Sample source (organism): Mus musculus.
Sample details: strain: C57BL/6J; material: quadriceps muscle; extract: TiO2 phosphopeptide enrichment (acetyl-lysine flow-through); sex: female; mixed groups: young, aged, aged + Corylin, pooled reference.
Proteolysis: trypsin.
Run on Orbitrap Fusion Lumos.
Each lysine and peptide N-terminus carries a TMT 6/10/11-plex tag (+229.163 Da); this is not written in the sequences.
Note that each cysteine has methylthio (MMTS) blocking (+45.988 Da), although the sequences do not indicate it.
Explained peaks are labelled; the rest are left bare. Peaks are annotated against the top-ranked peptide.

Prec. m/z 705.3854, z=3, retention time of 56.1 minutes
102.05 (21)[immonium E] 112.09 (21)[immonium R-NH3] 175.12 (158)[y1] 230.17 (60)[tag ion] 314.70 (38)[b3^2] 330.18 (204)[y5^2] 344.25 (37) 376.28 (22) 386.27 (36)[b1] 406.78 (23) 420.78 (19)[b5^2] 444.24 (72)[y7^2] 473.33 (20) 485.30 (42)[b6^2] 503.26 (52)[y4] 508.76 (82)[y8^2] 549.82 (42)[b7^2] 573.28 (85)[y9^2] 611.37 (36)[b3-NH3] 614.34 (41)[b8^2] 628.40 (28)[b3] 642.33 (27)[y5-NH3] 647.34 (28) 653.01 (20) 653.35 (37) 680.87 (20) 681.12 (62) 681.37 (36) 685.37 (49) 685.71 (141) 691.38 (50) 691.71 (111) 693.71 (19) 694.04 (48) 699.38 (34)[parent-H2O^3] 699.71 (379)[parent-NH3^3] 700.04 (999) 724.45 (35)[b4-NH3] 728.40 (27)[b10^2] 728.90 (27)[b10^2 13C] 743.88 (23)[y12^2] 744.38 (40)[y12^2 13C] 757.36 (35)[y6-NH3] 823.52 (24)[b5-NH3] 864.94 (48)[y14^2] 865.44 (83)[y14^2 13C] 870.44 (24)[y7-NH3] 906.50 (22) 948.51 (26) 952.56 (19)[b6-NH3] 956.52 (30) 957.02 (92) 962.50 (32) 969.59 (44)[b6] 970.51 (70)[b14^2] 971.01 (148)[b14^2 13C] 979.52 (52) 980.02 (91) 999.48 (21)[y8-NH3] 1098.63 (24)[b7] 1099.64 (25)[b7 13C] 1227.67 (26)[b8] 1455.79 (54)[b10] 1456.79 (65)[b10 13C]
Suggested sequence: RIQ(+0.98)LVEEELDRAQER
Confidence: probable
Mods: deamidation on Q3 | Molecular formula: C86[13C]4H153N26[15N]O31 | Bonds covered: 9 of 14 | Measured neutral mass: 2113.134 Da | Residues whose order the peaks leave open: I2-Q3, L4-V5, L9-D10, A12-E14